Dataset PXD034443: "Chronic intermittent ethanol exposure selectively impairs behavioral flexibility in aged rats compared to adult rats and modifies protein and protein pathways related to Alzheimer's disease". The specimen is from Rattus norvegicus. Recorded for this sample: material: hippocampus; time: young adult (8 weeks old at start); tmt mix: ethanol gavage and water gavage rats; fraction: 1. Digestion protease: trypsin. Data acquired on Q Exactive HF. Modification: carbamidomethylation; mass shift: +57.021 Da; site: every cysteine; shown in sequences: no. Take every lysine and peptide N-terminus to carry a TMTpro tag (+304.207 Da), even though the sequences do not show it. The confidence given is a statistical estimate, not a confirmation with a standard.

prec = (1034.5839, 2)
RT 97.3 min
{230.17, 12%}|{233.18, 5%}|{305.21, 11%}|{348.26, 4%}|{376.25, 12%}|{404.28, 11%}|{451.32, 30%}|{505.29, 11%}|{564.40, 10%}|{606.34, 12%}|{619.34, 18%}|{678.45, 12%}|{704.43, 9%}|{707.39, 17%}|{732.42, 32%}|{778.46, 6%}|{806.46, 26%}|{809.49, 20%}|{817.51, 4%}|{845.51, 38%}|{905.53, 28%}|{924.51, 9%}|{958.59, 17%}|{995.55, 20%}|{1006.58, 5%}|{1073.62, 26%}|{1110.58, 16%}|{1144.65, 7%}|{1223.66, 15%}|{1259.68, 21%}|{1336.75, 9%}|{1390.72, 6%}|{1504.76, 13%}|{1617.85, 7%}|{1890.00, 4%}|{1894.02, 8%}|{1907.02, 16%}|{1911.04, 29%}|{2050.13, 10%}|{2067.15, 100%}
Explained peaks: y1 (451.32) | y2 (564.40) | y3 (678.45) | y4 (809.49) | y5 (924.51) | y6 (995.55) | y7 (1110.58) | y8 (1223.66) | y9 (1336.75) | b1 (376.25) | b2 (505.29) | b3 (619.34) | b4 (732.42) | b5 (845.51) | b6 (958.59) | b7 (1073.62) | b8 (1144.65) | b9 (1259.68) | b10 (1390.72) | b11 (1504.76) | b12 (1617.85) | a1 (348.26) | a4 (704.43) | a5 (817.51) | whole tag (305.21)
Peptide: AENLLLDADMNIK
ID confidence: very strong
PTMs: only the fixed ones
Chemical formula: C78[13C]14H156N18[15N]4O28S
Calculated mass: 2067.1531 Da
Explained intensity: 57%
Cleavages seen: 12 of 12
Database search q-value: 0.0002
Order taken from the database: none